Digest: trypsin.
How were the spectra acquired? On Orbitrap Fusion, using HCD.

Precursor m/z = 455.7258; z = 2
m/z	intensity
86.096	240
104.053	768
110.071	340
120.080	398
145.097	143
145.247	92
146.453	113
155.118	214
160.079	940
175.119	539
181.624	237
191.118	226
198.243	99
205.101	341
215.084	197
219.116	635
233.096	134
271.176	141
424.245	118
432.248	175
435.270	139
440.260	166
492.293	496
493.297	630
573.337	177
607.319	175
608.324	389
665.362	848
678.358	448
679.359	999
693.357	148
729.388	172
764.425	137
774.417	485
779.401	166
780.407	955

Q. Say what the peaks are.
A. 175.119 y1+, 435.270 y3+, 492.293 y4+, 607.319 y5+, 678.358 y6+, 779.401 y7+, 233.096 b2+, 271.176 y2-NH3+, 215.084 b2-H2O+, 205.101 a2+, 86.096 imm(L/I), 104.053 imm(M), 120.080 imm(F)

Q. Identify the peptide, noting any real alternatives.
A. MTADGFIR 99%

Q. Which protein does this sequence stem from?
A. Brefeldin A-inhibited guanine nucleotide-exchange protein 3 (BIG3, Q9LPC5), residues 755 to 762; it is shared, with other genes numbering 2.

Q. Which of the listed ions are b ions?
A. b2.

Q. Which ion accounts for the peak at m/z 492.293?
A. The peak at m/z 492.293 comes from y4+, that is, the last 4 residues (GFIR), charge 1+.

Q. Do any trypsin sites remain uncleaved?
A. No missed cleavages.